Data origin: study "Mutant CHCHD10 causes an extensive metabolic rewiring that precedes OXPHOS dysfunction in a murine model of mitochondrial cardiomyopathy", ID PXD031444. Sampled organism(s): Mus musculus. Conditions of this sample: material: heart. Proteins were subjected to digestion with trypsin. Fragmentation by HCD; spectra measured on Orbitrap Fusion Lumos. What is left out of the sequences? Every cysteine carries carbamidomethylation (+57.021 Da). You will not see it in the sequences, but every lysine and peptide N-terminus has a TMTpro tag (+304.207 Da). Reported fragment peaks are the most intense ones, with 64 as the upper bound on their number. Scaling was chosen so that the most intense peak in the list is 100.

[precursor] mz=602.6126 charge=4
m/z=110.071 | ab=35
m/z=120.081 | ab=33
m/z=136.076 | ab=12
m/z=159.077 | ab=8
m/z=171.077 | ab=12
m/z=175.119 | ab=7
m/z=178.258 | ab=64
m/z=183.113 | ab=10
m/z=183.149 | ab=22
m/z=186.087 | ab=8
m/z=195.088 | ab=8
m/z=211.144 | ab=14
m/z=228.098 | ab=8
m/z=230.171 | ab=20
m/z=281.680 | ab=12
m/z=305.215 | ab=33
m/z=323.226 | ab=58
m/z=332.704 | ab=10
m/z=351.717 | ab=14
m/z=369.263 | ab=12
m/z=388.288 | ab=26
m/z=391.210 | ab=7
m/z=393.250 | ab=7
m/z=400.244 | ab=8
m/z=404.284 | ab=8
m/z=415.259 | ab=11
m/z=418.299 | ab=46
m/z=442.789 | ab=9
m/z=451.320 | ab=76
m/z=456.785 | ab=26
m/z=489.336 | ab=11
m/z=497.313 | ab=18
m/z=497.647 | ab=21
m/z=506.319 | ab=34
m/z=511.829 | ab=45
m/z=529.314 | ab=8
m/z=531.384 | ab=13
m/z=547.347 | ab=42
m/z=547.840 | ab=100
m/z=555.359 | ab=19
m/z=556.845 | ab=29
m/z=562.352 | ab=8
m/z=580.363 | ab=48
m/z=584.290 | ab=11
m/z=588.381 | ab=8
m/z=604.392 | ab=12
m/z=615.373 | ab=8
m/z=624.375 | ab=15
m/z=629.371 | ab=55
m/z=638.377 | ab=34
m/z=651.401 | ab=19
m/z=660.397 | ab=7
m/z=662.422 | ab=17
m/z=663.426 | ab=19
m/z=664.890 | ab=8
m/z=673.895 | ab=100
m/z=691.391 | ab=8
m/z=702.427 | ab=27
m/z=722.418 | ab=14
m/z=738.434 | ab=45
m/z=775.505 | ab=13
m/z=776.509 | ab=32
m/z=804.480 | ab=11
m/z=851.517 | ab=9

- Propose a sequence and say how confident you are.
  IHFPLVTYAPIISAEK (high, 99%)

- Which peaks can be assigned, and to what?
  110.071 = immonium H; 120.081 = immonium F; 136.076 = immonium Y; 159.077 = int SA; 183.149 = int PL-CO; 211.144 = int PL; 281.680 = y2-H2O++; 305.215 = intact tag; 351.717 = b3++; 400.244 = b4++; 418.299 = b1; 451.320 = y1; 456.785 = b5++; 497.313 = b6-H2O++; 506.319 = b6++; 547.840 = b7-H2O++; 555.359 = b2; 556.845 = b7++; 562.352 = y2-H2O; 580.363 = y2; 629.371 = b8-H2O++; 638.377 = b8++; 651.401 = y3; 664.890 = b9-H2O++; 673.895 = b9++; 702.427 = b3; 722.418 = b10++; 738.434 = y4; 851.517 = y5

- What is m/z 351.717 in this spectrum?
  The annotation at m/z 351.717 is b3++, which stands for the first 3 residues (IHF), charge 2+.

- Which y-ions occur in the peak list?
  y1, y2, y3, y4 and y5.

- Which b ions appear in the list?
  b1, b2, b3, b4, b5, b6, b7, b8, b9 and b10.

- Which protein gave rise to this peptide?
  Tubulin alpha-8 chain (Tuba8, Q9JJZ2), residues 265 to 280.